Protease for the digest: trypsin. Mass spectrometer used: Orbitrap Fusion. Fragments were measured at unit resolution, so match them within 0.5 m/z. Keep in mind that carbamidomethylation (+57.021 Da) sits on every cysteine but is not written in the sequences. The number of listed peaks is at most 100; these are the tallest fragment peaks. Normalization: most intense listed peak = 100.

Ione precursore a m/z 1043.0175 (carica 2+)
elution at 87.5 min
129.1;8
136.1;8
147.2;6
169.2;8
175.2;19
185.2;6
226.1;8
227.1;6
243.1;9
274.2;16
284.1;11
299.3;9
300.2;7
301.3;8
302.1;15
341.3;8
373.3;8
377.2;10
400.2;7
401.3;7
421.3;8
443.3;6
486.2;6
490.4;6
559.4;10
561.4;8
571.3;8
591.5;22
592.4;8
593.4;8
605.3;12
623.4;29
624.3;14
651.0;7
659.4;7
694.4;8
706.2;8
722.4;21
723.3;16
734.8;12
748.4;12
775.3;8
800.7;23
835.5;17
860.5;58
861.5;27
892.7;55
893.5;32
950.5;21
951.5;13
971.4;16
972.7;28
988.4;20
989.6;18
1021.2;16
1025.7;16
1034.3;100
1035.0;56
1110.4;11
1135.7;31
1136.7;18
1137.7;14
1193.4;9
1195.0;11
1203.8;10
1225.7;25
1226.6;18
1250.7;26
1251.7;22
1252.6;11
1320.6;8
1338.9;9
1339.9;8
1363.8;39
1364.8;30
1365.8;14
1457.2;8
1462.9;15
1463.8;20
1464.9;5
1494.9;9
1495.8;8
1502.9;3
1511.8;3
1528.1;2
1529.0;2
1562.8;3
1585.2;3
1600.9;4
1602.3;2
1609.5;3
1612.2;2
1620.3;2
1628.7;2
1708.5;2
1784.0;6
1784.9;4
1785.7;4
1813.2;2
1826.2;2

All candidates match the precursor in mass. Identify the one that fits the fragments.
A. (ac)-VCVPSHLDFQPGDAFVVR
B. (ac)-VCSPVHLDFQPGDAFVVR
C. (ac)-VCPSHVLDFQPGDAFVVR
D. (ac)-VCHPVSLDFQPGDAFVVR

The peptide is (ac)-VCPSHVLDFQPGDAFVVR (C). Count of matched b and y ions: 20 for A, 21 for B, 23 for C and 20 for D.

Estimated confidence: very likely, 85%
Fragment assignments:
y1	175.2
a2 or y2	274.2
b2-H2O	284.1
b2	302.1
y3	373.3
b4	486.2
y10-H2O^2	559.4
y5	591.5
y5 isotope	592.4
b5-H2O	605.3
b5	623.4
b5 isotope	624.3
a6	694.4
b6	722.4
y14^2	800.7
b7	835.5
y8	860.5
y8 isotope	861.5
y16^2	892.7
b8	950.5
b8 isotope	951.5
y17^2	972.7
y9	988.4
precursor-H2O^2	1034.3
y10	1135.7
y10 isotope	1136.7
b10	1225.7
b10 isotope	1226.6
y11	1250.7
y11 isotope	1251.7
y12	1363.8
y12 isotope	1364.8
y13	1462.9
b13	1494.9
b13 isotope	1495.8